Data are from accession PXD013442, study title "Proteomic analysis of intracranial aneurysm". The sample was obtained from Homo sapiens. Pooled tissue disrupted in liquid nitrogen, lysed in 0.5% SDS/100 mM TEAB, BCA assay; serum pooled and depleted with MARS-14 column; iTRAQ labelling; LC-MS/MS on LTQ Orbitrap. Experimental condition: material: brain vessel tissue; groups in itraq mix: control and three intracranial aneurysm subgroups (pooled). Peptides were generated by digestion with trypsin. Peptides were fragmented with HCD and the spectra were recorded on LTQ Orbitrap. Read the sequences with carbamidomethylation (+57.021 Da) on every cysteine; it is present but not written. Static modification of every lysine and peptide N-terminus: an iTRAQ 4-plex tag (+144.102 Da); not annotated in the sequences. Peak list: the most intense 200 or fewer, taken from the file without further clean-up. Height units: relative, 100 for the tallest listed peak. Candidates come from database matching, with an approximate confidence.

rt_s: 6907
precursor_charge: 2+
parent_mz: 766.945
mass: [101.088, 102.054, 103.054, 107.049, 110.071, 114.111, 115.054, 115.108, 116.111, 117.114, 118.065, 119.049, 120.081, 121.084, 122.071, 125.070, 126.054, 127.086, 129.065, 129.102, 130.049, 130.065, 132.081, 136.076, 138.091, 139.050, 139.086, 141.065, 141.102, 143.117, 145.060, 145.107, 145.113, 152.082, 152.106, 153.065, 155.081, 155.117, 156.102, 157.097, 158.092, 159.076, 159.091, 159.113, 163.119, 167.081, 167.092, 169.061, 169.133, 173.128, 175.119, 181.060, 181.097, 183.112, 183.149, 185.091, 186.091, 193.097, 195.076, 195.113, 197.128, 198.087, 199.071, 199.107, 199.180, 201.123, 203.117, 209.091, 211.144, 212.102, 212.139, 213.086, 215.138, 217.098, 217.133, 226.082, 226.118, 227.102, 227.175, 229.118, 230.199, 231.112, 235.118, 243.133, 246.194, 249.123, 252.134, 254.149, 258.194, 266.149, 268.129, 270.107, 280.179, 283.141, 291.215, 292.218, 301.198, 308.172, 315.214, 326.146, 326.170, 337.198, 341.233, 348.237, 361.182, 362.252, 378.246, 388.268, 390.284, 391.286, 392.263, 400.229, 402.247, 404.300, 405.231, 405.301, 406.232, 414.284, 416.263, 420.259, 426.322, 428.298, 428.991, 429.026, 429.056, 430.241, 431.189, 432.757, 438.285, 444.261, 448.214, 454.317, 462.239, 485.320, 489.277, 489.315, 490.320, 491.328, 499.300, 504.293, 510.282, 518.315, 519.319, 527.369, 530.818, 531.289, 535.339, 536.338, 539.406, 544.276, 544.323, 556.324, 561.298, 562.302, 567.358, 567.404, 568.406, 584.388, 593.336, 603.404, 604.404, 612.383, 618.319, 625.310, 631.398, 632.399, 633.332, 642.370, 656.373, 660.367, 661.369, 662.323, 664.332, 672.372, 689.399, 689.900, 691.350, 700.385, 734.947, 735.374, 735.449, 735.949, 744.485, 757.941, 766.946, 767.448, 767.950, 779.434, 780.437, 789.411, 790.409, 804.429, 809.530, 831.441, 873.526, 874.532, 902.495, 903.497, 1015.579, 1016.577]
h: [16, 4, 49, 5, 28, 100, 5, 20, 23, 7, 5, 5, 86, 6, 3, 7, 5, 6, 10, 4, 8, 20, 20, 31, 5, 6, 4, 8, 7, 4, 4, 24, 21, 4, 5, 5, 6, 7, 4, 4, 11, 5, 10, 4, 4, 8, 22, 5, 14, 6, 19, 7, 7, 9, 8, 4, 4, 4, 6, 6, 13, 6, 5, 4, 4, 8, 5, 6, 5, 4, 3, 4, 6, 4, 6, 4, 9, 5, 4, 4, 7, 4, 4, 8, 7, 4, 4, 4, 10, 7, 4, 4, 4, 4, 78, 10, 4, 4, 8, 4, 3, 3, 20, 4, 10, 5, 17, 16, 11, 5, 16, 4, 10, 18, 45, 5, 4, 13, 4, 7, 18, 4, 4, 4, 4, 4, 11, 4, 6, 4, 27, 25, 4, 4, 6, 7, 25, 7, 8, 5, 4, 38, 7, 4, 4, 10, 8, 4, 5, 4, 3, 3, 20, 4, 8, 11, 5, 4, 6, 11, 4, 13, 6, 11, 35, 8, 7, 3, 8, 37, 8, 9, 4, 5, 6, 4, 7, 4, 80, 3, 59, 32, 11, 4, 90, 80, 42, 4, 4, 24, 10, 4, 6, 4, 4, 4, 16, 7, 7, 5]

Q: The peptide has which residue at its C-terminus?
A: R, arginine.

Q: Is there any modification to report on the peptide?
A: Yes, the peptide is modified: oxidation on M2.

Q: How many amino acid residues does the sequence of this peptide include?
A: 12 residues.

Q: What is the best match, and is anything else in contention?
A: {"LM(ox)LLLEVISGER": "very strong"}

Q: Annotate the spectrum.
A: {"102.054": "imm E", "114.111": "reporter ion", "115.108": "reporter ion", "116.111": "reporter ion", "117.114": "reporter ion", "158.092": "y1-17", "175.119": "y1", "230.199": "a1", "258.194": "b1", "341.233": "b2-64", "361.182": "y3", "405.231": "b2", "406.232": "b2 isotope", "431.189": "y4-17", "448.214": "y4", "454.317": "b3-64", "490.320": "a3", "491.328": "a3 isotope", "518.315": "b3", "519.319": "b3 isotope", "544.276": "y5-17", "556.324": "y10-17^2+", "561.298": "y5", "562.302": "y5 isotope", "603.404": "a4", "604.404": "a4 isotope", "631.398": "b4", "632.399": "b4 isotope", "660.367": "y6", "661.369": "y6 isotope", "734.947": "p-64^2+", "735.449": "p-64^2+ isotope", "735.949": "p-64^2+ 2nd isotope", "744.485": "b5", "757.941": "p-18^2+", "766.946": "p^2+", "767.448": "p^2+ isotope", "767.950": "p^2+ 2nd isotope", "789.411": "y7", "790.409": "y7 isotope", "809.530": "b6-64", "873.526": "b6", "874.532": "b6 isotope", "902.495": "y8", "903.497": "y8 isotope", "1015.579": "y9", "1016.577": "y9 isotope"}

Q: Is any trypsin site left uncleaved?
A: None.

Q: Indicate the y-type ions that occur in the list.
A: y1, y3, y4, y5, y6, y7, y8 and y9.